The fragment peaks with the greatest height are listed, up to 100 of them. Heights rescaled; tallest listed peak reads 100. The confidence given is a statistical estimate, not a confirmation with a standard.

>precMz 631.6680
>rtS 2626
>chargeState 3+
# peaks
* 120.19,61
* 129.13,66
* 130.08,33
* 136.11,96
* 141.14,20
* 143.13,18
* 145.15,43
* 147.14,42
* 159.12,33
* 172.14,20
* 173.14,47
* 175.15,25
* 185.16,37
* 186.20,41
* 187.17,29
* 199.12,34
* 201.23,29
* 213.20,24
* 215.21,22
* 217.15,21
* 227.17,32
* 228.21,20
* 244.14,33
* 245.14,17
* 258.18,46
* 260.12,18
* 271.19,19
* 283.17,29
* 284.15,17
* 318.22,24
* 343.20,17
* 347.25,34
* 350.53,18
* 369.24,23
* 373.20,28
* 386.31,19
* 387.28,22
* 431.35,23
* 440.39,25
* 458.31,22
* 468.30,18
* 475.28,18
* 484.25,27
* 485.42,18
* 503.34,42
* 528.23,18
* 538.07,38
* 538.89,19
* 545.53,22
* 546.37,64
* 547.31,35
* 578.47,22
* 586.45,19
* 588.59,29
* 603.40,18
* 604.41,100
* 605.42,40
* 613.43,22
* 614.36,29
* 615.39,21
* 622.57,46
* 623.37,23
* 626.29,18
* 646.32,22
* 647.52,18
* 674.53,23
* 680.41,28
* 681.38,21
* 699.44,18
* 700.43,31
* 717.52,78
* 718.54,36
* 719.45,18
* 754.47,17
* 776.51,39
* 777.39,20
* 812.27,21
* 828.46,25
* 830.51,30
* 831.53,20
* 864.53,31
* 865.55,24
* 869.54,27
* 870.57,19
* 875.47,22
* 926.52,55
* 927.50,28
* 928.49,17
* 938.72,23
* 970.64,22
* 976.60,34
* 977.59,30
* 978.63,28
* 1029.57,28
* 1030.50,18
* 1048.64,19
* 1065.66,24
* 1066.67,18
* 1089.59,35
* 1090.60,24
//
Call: (cam)-KLSC(cam)PGQSNFLTGVSIK
Confidence: probable, 90%
PTMs: carbamidomethylation on the N-terminus and carbamidomethylation on C4; Error: -0.2 ppm; Source protein: Vitelline membrane outer layer protein 1 homolog (A0A913WQK0); Protein positions: 103-119; Measured neutral mass: 1891.982 Da; Order not shown by the fragments: L2-S3, P5-G6, G13-V14
Peak assignments: 120.19 = imm. F, 129.13 = y1-H2O, 147.14 = y1, 186.20 = b1, 260.12 = y2, 347.25 = y3, 369.24 = b3-NH3, 386.31 = b3, 458.31 = b8^2, 503.34 = y5, 546.37 = b4, 604.41 = y6, 605.42 = y6+i, 674.53 = y13^2, 699.44 = y7-H2O, 700.43 = b6, 717.52 = y7, 718.54 = y7+i, 754.47 = y14^2, 828.46 = b7, 864.53 = y8, 1029.57 = b9, 1030.50 = b9+i, 1065.66 = y10, 1066.67 = y10+i

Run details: Species: Exaiptasia diaphana. Recorded for this sample: material: host tissue fraction (symbionts removed). The protein sample was treated with trypsin for digestion. Data were collected with HCD fragmentation on Orbitrap Fusion Lumos. The fragment scans are low resolution (about ±0.5 m/z).